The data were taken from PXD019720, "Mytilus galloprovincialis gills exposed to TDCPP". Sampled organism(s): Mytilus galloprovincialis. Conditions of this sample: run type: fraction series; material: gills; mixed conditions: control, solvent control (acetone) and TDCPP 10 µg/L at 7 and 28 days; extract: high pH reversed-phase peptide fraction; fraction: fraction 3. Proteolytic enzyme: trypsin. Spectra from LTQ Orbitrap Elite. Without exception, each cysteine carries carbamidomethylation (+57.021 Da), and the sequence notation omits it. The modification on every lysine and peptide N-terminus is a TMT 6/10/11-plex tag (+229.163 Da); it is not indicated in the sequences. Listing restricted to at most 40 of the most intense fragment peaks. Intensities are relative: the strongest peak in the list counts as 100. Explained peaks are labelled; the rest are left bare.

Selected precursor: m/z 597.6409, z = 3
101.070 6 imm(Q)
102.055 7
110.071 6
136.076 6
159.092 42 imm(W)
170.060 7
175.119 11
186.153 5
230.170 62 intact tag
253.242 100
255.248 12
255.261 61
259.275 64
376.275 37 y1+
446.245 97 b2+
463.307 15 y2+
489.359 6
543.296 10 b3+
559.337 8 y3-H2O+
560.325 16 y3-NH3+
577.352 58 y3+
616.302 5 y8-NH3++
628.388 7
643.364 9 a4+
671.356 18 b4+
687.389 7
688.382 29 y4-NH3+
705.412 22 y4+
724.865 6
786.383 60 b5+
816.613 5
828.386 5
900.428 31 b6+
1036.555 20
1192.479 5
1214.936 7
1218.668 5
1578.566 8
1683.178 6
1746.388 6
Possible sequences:
  TDPQDNWQNSK, firm, 99%
Mods: only the fixed ones; Formula: C71[13C]8H121N19[15N]2O26; Calculated mass: 1789.9001 Da; Backbone bonds with an ion: 9 of 10; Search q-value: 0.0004; Neutral mass: 1789.901 Da; Order not shown by the fragments: T1-D2